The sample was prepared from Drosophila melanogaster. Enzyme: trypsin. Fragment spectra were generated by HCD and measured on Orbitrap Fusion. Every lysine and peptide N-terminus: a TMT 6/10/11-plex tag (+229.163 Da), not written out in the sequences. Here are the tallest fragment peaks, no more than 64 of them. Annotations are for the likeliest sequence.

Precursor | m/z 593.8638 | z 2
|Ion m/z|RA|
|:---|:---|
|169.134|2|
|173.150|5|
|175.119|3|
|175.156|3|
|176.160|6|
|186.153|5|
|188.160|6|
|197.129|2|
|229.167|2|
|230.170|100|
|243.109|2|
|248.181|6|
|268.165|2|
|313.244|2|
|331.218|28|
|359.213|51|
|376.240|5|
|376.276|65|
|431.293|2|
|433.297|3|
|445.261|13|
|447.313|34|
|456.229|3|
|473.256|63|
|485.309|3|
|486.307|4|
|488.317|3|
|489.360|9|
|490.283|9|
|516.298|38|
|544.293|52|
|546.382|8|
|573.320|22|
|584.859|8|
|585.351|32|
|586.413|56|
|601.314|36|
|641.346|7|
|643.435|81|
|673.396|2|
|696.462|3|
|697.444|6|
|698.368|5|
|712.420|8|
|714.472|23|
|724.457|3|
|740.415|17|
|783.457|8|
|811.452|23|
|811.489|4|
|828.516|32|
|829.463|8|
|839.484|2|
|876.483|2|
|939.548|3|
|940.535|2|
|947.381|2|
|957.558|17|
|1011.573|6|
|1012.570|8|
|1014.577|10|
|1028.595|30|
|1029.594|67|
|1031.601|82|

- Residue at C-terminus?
  K, that is, lysine.

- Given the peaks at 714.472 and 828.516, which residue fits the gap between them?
  Peak-to-peak difference 114.044; matches asparagine (N), residue mass 114.043.

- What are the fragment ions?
  int(PV-CO) (169.134); int(PV) (197.129); whole tag (230.170); int(APV) (268.165); a1 (331.218); b1 (359.213); y1 (376.276); a2 (445.261); y2 (447.313); b2-NH3 (456.229); b2 (473.256); a3 (516.298); b3 (544.293); y3 (546.382); p-H2O++ (584.859); p-NH3++ (585.351); b4 (641.346); y4 (643.435); y5-NH3 (697.444); a5 (712.420); y5 (714.472); b5 (740.415); a6 (783.457); b6 (811.452); y6-NH3 (811.489); y6 (828.516)

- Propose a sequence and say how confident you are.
  ENAPVAK
Probability correct: 99%

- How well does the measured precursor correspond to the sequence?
  m/z calculated: 593.8634. Resulting error: +0.6 ppm.

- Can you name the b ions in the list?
  b1, b2, b3, b4, b5 and b6.

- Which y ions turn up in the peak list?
  y1, y2, y3, y4, y5 and y6.